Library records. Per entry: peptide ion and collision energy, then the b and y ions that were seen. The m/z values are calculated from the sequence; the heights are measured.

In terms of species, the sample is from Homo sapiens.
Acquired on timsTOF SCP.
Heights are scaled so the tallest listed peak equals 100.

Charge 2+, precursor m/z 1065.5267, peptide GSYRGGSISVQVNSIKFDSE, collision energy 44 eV
625.283 87 y5
665.300 14 b7
778.384 65 b8
825.399 71 y7
939.442 84 y8
964.485 100 b10
1092.543 86 b11

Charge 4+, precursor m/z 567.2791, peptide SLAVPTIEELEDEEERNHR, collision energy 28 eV
272.160 43 b3
371.229 45 b4
426.221 73 y3
468.282 23 b5
485.228 59 y7++
542.742 82 y8++
569.329 65 b6
607.263 100 y9++
663.805 59 y10++
682.413 38 b7
728.327 48 y11++
792.848 67 y12++
811.456 34 b8
849.390 41 y13++
899.914 33 y14++
940.499 25 b9
969.450 31 y7

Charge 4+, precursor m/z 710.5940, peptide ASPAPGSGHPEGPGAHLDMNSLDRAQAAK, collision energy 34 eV
322.696 100 y6++
327.166 57 b4
602.809 53 y11++
625.294 31 b8
759.411 41 y7
785.394 41 y14++
820.912 66 y15++
926.460 33 y18++
1073.570 18 y10

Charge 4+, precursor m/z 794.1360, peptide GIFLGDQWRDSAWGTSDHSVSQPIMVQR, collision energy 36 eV
318.181 69 b3
372.215 69 y6++
402.246 52 y3
431.265 5 b4
529.295 5 y9++
533.286 100 y4
603.314 57 b6
638.309 84 b11++
641.340 73 y11++
646.370 49 y5
731.372 46 b7
743.423 37 y6
766.868 40 b13++
795.378 45 b14++
821.404 93 y15++
914.444 39 y16++
949.963 44 y17++
958.514 15 y8
1057.582 16 y9
1058.977 56 b19++
1144.614 39 y10